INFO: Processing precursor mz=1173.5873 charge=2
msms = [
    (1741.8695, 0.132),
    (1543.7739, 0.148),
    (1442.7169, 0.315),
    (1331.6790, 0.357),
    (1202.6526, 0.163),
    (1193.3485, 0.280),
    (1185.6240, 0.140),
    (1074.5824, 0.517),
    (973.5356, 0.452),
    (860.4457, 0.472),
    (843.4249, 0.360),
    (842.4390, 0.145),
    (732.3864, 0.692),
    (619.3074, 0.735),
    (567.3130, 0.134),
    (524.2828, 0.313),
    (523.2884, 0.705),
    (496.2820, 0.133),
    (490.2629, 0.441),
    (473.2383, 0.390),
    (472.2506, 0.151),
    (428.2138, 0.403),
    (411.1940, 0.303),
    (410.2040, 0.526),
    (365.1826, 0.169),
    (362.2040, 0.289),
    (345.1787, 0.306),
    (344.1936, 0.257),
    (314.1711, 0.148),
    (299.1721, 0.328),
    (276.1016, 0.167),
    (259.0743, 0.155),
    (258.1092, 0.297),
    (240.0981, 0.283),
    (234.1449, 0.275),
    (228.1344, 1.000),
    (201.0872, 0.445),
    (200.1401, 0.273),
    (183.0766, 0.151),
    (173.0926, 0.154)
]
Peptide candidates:
1. EALNLAQM[Oxidation]QEQTLQLEQQSK 0.99
Chemical formula: C97H164N28O37S; Monoisotopic mass: 2345.1533 Da; Mass error: +2.9 ppm; Backbone bonds with an ion: 13 of 19; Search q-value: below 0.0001; Protein match: ATPase family AAA domain-containing protein 3B (ATAD3B, Q5T9A4); Taxon: Homo sapiens; Order not fixed by the main ion series: E1-A2, L5-Q9, S19-K20
Labelled peaks: a2 (173.0926) | b2-18 (183.0766) | int(LN-28) (200.1401) | b2 (201.0872) | int(LN) (228.1344) | y2 (234.1449) | int(QE-18) (240.0981) | int(QE) (258.1092) | int(QM[Oxidation]) (276.1016) | int(ALN) (299.1721) | b3 (314.1711) | y3-18 (344.1936) | y3-17 (345.1787) | y3 (362.2040) | b4-18 (410.2040) | b4-17 (411.1940) | b4 (428.2138) | y4-18 (472.2506) | y4-17 (473.2383) | y4 (490.2629) | b5-18 (523.2884) | y5 (619.3074) | y6 (732.3864) | y7-18 (842.4390) | y7-17 (843.4249) | y7 (860.4457) | y8 (973.5356) | y9 (1074.5824) | y10-17 (1185.6240) | y10 (1202.6526) | y11 (1331.6790) | y12-17 (1442.7169) | y15-64 (1741.8695)

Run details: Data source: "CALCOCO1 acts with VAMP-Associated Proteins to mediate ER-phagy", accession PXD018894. Source species: Homo sapiens. Sample details: strain: Flp-In T-REx HEK293; material: cell lysate; genotype: stable expression of EGFP-CALCOCO1; treatment: bait: EGFP-CALCOCO1; extract: GFP immunoprecipitate. The proteins had been digested by trypsin. Setup: Q Exactive, HCD.